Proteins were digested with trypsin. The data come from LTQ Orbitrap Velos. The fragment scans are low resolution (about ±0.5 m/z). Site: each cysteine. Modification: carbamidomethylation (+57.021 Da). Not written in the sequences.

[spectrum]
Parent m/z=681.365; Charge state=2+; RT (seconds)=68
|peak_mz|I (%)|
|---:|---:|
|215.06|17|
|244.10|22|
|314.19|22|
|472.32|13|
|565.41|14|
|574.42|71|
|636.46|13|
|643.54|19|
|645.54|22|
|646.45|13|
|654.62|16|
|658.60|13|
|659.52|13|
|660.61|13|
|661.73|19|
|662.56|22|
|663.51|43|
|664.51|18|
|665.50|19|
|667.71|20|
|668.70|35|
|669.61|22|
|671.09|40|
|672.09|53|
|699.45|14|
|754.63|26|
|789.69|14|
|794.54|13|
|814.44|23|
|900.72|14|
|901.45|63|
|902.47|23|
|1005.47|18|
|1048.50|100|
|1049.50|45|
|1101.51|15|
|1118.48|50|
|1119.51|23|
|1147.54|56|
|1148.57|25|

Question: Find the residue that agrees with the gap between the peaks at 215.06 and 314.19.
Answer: Gap: 99.13 | Match: valine (V) | Residue mass: 99.07

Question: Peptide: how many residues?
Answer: The peptide is 12 residues long.

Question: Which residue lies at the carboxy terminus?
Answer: K, that is, lysine.

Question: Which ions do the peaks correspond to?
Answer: y2 +PK at 244.10 | y4 +DL at 472.32 | y6 +NL at 699.45 | y7 +D at 814.44 | y8 +S at 901.45 | y9 +F at 1048.50 | y10 +V at 1147.54 | y10 2+ at 574.42 | b2 +TL at 215.06 | b3 +V at 314.19 | b6 +FSD at 663.51 | b9 +NLD at 1005.47 | b10 +L at 1118.48 | y10-H2O 2+ at 565.41 | b10-NH3 at 1101.51 | p-H2O 2+ at 672.09 | b6 isotope at 664.51 | y8 isotope at 902.47 | y9 isotope at 1049.50 | b10 isotope at 1119.51 | y10 isotope at 1148.57

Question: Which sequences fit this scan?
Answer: TLVFSDNLDLPK
Posterior probability: 99%
Not ruled out: none

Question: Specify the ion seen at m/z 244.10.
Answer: That peak, m/z 244.10, is y2: the last 2 residues (PK), charge 1+.

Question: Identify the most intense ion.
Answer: m/z 1048.50 is assigned as y9, that is, the last 9 residues (FSDNLDLPK), charge 1+.

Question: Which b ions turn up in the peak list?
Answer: b2, b3, b6, b9 and b10.

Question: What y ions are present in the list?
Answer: y2, y4, y6, y7, y8, y9 and y10.